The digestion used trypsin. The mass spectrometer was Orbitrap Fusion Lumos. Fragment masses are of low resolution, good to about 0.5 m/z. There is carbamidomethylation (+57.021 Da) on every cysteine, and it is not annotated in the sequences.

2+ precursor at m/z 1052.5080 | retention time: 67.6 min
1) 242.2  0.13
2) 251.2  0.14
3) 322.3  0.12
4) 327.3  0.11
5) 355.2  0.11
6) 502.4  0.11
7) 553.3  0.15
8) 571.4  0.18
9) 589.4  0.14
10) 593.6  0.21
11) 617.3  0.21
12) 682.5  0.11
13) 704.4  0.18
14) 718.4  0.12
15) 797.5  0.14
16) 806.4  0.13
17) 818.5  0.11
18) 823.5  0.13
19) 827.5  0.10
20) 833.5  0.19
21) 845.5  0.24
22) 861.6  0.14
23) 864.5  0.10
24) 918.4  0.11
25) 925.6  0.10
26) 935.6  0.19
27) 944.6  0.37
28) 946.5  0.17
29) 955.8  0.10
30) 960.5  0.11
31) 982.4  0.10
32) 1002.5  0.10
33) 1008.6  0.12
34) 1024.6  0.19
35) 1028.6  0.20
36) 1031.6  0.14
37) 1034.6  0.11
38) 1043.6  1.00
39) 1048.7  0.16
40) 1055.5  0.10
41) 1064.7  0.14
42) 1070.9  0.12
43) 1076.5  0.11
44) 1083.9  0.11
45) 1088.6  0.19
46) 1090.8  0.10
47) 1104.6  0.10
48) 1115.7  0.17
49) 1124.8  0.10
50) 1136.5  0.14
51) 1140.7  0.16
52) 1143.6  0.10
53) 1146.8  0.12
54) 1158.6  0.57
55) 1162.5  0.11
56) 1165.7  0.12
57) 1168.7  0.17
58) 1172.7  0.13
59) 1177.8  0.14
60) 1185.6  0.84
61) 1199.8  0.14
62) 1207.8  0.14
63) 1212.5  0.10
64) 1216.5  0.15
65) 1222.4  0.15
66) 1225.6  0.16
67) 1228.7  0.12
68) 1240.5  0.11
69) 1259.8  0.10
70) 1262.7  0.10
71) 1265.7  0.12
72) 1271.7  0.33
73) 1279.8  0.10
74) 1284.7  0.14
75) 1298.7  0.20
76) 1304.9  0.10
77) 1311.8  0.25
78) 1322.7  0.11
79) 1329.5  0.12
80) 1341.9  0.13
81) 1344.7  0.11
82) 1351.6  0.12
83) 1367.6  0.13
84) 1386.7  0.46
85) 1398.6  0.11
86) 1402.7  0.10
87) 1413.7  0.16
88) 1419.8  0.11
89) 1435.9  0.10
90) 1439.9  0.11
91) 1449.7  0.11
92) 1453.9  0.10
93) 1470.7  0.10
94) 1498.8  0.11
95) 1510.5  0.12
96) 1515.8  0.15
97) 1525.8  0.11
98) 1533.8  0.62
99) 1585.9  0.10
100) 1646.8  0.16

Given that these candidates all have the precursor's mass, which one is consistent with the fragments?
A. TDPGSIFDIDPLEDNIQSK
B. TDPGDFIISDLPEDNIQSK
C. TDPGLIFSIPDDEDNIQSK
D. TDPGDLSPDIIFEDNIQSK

Best fit: A
The counts of b and y ions that match are 15 for A, 9 for B, 6 for C and 7 for D.

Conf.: confident
Fragment assignments:
- b6-H2O, 553.3
- b6, 571.4
- y5, 589.4
- y6, 704.4
- b7, 718.4
- y7 or b8, 833.5
- y17(2+), 944.6
- y8 or b9, 946.5
- y10, 1158.6
- y11, 1271.7
- y12, 1386.7
- b14, 1515.8
- y13, 1533.8
- y14, 1646.8